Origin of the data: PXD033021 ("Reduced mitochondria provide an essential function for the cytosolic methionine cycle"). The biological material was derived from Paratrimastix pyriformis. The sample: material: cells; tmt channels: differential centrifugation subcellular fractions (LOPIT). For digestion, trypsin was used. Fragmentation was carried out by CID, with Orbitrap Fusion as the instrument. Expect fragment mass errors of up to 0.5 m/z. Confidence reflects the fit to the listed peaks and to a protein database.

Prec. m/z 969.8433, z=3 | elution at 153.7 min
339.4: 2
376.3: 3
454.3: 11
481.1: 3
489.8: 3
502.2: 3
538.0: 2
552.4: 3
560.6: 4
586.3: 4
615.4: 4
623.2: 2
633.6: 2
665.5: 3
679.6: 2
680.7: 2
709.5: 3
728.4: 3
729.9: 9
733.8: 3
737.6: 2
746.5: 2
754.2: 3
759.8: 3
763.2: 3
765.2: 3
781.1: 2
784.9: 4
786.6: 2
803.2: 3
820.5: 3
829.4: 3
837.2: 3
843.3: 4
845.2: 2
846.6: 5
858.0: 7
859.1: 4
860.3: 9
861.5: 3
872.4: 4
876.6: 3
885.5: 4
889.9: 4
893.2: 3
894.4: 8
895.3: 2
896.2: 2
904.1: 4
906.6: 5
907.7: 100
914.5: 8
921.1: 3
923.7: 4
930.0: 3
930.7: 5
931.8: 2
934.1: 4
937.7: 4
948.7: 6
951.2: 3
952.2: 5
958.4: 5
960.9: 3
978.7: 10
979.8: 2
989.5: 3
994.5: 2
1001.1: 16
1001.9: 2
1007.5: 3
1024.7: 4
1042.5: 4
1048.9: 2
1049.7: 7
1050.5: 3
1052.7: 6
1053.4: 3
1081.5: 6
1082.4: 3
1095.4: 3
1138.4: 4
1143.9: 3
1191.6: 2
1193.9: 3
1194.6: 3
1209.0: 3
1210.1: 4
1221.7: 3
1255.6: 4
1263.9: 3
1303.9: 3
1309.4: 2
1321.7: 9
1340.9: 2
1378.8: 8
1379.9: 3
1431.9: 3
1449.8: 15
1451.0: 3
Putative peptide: SFVSVILGGFGEGAGAPAVAAAAPTGEM[Oxidation]K[TMT6plex]
Chance of being right: 0.99
Modifications: oxidation on M28 and a TMT 6/10/11-plex tag on K29 | Calculated monoisotopic mass: 2906.5051 Da | Precursor mass error: +1.0 ppm | Bonds covered: 10 of 28 | Source protein: NAD(P) transhydrogenase, mitochondrial (PAPYR_8461, B0F474) | Location: 299-327 | Organism: Paratrimastix pyriformis | Residues the ladder does not order: S1-L7, G8-E12, G13-A14, P17-A20, P24-T25, G26-M28
Ions assigned: y(1)+ (376.3), y(4)+ (709.5), y(6)+ (907.7), y(6)++ (454.3), y(7)+ (978.7), y(13)++ (729.9), y(17)++ (858.0), b(7)+ (746.5), b(14)+ (1321.7), b(15)+ (1378.8), b(16)+ (1449.8), b(20)++ (894.4), b(23)++ (1001.1), y(7)+ M+1 (979.8), b(15)+ M+1 (1379.9), b(16)+ M+1 (1451.0)